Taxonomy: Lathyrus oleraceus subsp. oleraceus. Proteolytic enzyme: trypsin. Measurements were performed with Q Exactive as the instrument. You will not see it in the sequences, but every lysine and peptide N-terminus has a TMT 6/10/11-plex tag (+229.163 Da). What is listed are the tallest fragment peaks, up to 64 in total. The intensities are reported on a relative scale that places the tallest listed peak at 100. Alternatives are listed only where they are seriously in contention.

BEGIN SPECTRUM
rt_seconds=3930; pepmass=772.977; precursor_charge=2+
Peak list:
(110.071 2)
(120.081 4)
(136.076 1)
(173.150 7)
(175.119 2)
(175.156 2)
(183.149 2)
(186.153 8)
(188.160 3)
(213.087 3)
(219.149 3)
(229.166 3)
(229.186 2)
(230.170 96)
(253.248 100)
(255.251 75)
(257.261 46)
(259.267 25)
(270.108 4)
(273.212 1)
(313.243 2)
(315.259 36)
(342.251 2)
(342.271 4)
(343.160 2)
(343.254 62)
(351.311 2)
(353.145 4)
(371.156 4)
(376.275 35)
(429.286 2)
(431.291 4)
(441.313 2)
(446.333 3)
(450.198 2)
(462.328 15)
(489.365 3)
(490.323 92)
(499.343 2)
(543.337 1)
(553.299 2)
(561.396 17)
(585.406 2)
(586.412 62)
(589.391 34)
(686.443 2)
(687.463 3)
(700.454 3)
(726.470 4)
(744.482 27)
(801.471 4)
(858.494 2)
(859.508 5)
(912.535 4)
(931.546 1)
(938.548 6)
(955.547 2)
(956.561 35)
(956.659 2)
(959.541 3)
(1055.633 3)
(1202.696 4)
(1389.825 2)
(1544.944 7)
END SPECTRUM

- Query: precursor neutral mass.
  1543.939 Da. Working: subtract the proton mass 1.00728 from the m/z, then multiply by 2.

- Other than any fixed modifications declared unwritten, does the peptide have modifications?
  Modifications to report: none.

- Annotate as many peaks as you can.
  376.275: y1 +K
489.365: y2 +L
586.412: y3 +P
687.463: y4 +T
744.482: y5 +G
859.508: y6 +D
956.561: y7 +P
1055.633: y8 +V
1202.696: y9 +F
343.254: b1 +I
490.323: b2 +F
589.391: b3 +V
686.443: b4 +P
801.471: b5 +D
858.494: b6 +G
959.541: b7 +T
726.470: y5-H2O
938.548: y7-H2O
315.259: a1
462.328: a2
561.396: a3
931.546: a7
1544.944: prec
213.087: internal PD
270.108: internal PDG
371.156: internal PDGT
120.081: F immonium
230.170: whole tag

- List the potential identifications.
  IFVPDGTPLK
Posterior probability: 99%

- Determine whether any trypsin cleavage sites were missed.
  None were missed.

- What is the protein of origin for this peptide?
  Pyruvate decarboxylase 2 (PDC2, P51851, Pisum sativum), residues 191 to 200; the same sequence is also encoded elsewhere (other genes: 5).

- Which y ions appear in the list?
  y1, y2, y3, y4, y5, y6, y7, y8 and y9.